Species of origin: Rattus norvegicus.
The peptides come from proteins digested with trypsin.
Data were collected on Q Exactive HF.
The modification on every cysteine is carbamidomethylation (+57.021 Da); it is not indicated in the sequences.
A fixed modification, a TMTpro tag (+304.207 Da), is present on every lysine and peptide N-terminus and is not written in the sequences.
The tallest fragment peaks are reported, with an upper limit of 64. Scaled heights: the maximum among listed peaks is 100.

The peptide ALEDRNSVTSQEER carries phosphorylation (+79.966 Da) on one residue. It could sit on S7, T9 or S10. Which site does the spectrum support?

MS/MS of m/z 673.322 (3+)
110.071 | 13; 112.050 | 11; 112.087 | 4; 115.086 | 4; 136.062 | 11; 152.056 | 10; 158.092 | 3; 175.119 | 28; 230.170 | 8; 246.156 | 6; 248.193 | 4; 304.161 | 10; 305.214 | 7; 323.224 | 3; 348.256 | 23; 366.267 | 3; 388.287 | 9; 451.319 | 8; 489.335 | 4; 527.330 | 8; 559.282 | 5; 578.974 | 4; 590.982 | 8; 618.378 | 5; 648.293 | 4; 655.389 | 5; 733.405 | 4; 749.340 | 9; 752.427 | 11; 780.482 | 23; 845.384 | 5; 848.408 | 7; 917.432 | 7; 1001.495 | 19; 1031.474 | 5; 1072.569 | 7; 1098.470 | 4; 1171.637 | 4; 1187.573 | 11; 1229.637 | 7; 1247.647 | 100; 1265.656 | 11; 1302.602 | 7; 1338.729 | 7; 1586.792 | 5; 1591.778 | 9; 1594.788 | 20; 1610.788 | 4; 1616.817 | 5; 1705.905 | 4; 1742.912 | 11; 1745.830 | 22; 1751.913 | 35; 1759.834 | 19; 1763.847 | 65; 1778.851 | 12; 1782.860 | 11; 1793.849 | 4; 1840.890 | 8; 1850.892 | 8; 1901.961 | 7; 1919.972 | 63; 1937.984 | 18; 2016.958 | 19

It is on S7, making the peptide ALEDRNS[+79.9663]VTSQEER. When tested against y6 at 749.340 and y7 at 848.408, the placement at S7 holds and the placement at T9 does not. y5 at 648.293, y6 at 749.340 and y7 at 848.408: consistent with S7, not with S10.

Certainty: 0.99
Peaks accounted for: 175.119: y1, 304.161: y2, 648.293: y5, 749.340: y6, 848.408: y7, 489.335: b2, 618.378: b3, 733.405: b4, 158.092: y1-NH3, 917.432: y8-H3PO4, 1031.474: y9-H3PO4, 1187.573: y10-H3PO4, 1302.602: y11-H3PO4, 1072.569: b7-H3PO4, 1171.637: b8-H3PO4, 1616.817: b12-H3PO4, 348.256: a1, 112.087: Imm-R-NH3, 305.214: intact tag